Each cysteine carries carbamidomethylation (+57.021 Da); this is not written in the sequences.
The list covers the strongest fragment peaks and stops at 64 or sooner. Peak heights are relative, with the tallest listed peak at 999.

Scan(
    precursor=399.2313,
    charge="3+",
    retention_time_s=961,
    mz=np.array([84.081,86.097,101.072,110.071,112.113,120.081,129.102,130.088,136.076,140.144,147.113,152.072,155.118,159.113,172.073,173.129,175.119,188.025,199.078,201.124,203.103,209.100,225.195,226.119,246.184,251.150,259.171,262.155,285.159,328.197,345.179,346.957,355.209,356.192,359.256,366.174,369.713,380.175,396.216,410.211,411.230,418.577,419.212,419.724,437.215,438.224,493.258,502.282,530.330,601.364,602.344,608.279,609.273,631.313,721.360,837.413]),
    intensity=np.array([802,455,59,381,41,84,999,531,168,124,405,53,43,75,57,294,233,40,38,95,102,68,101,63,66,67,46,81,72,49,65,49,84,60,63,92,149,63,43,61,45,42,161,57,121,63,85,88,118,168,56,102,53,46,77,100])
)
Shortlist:
1. TKDLHAGNLVK	near certain, 99%
Calculated mass: 1194.6721 Da
Precursor error: -0.0 ppm
Matched intensity: 61%
Backbone bonds with an ion: 7 of 10
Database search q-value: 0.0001
Protein: Alanine--tRNA ligase (alaS, Q04JW5)
Precursor neutral mass: 1194.672 Da
Residues the ladder does not order: T1-D3, G7-N8
Peak labels:
  84.081 Imm-K-NH3
  86.097 Imm-L/I
  110.071 Imm-H
  129.102 y1-H2O
  130.088 y1-NH3
  147.113 y1
  246.184 y2
  345.179 b3
  356.192 AGNL internal
  366.174 DLH internal
  369.713 y7++
  410.211 b8-H2O++
  419.212 b8++
  437.215 DLHA internal
  530.330 y5
  601.364 y6
  837.413 b8

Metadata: The study's record names Streptococcus pneumoniae TIGR4 and Streptococcus pneumoniae D39. Sample details: strain: TIGR4; genotype: wild type; material: cell lysate; extract: size-exclusion fractions 4-5, >10 kDa, SDS-PAGE band. For digestion, trypsin was used. The peptides were measured on Q Exactive HF.